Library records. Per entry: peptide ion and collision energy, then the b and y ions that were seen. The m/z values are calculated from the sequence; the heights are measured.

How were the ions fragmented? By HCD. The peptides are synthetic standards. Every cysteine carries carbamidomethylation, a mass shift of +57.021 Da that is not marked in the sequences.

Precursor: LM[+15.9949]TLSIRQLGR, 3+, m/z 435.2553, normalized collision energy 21
(175.1190 1) [y1]
(232.1404 1) [y2]
(261.1267 9) [b2]
(315.1957 1) [y5(2+)]
(345.2245 1) [y3]
(362.1744 2) [b3]
(371.7378 1) [y6(2+)]
(415.2538 6) [y7(2+)]
(416.2415 1) [b7(2+)]
(471.7958 9) [y8(2+)]
(473.2831 1) [y4]
(522.3196 100) [y9(2+)]
(565.3235 1) [b10(2+)]
(595.8373 36) [y10(2+)]

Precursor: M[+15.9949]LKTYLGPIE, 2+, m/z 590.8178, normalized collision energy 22
(148.0604 19) [y1]
(261.1267 6) [b2]
(358.1973 28) [y3]
(389.2217 3) [b3]
(412.2227 10) [b7(2+)]
(415.2187 33) [y4]
(460.7491 100) [b8(2+)]
(460.7580 100) [y8(2+)]
(490.2694 2) [b4]
(517.2912 44) [b9(2+)]
(517.3000 44) [y9(2+)]
(528.3028 6) [y5]
(653.3327 6) [b5]
(691.3661 1) [y6]
(766.4167 31) [b6]
(792.4138 2) [y7]
(823.4382 66) [b7]
(920.4910 9) [b8]
(920.5088 9) [y8]
(1033.5751 16) [b9]
(1033.5928 16) [y9]

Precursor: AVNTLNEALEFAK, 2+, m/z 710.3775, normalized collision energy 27
(147.1128 7) [y1]
(171.1128 31) [b2]
(218.1499 10) [y2]
(285.1557 18) [b3]
(365.2183 19) [y3]
(386.2034 22) [b4]
(461.2375 1) [y8(2+)]
(494.2609 18) [y4]
(499.2875 6) [b5]
(517.7795 2) [y9(2+)]
(568.3033 2) [y10(2+)]
(607.3450 14) [y5]
(613.3304 2) [b6]
(625.3248 9) [y11(2+)]
(674.8590 1) [y12(2+)]
(678.3821 23) [y6]
(742.3730 3) [b7]
(807.4247 22) [y7]
(813.4101 1) [b8]
(921.4677 100) [y8]
(926.4942 1) [b9]
(1034.5516 44) [y9]
(1055.5367 2) [b10]
(1135.5994 30) [y10]
(1202.6052 1) [b11]
(1249.6423 37) [y11]

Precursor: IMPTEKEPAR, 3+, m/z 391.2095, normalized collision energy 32
(175.1190 37) [y1]
(245.1318 11) [b2]
(246.1561 5) [y2]
(300.6768 10) [y5(2+)]
(343.2088 100) [y3]
(365.1981 5) [y6(2+)]
(415.7220 35) [y7(2+)]
(464.2484 82) [y8(2+)]
(472.2514 48) [y4]
(529.7686 9) [y9(2+)]
(600.3464 66) [y5]
(729.3890 74) [y6]
(830.4366 79) [y7]
(927.4894 9) [y8]

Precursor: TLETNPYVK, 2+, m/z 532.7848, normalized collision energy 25
(147.1128 7) [y1]
(215.1390 42) [b2]
(246.1812 2) [y2]
(344.1816 7) [b3]
(409.2445 1) [y3]
(425.7189 2) [y7(2+)]
(445.2293 1) [b4]
(482.2609 7) [y8(2+)]
(506.2973 8) [y4]
(559.2722 1) [b5]
(620.3402 6) [y5]
(721.3879 24) [y6]
(819.3883 1) [b7]
(850.4305 100) [y7]
(918.4567 2) [b8]
(963.5146 3) [y8]